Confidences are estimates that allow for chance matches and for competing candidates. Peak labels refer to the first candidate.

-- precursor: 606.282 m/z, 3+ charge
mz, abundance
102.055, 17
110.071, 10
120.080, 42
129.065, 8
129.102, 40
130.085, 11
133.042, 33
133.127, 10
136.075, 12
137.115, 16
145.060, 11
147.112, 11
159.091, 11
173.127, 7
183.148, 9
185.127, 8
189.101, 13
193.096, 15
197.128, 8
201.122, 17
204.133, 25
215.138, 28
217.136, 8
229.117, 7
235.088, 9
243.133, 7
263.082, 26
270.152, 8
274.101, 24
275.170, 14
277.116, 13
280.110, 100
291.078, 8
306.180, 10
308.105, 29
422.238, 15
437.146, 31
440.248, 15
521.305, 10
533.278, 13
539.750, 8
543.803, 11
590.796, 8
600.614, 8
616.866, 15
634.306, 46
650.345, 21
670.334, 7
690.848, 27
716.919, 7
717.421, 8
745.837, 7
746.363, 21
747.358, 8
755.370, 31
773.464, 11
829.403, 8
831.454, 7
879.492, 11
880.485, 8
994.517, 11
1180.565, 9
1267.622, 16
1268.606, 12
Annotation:
y1	147.112
y2	204.133
y3	275.170
y4	422.238
y5	521.305
y6	650.345
y8	879.492
y8^2	440.248
y9	994.517
y10^2	533.278
y11	1180.565
y11^2	590.796
y12	1267.622
y12^2	634.306
y13^2	690.848
y14^2	755.370
b2	308.105
b3	437.146
y1-18	129.102
y1-17	130.085
y14-18^2	746.363
a1	133.042
a2	280.110
p-17^3	600.614
internal AG	129.065
internal IS-28	173.127
internal IS	201.122
internal EI-28	215.138
internal EV	229.117
internal EI	243.133
internal SDA	274.101
internal FE	277.116
immonium E	102.055
immonium F	120.080
Shortlist:
- C(cam)FEISDADTKEVFAGK: secure, 99%
Chemical formula: C79H121N19O28S
Share of listed intensity explained: 70%
Cleavages seen: 13 of 15
Observed mass: 1815.824 Da
Order not shown by the fragments: C1-F2, T9-K10

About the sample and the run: The sample analysed here came from Homo sapiens. Conditions of this sample: extract: whole proteome; method: triplex SILAC (light/medium/heavy), basic reversed-phase fractionation, Q Exactive; silac mix: light lenalidomide 1 uM, medium lenalidomide 10 uM, heavy DMSO; fraction: 23. The proteins were cleaved with trypsin. Spectra were acquired by HCD fragmentation.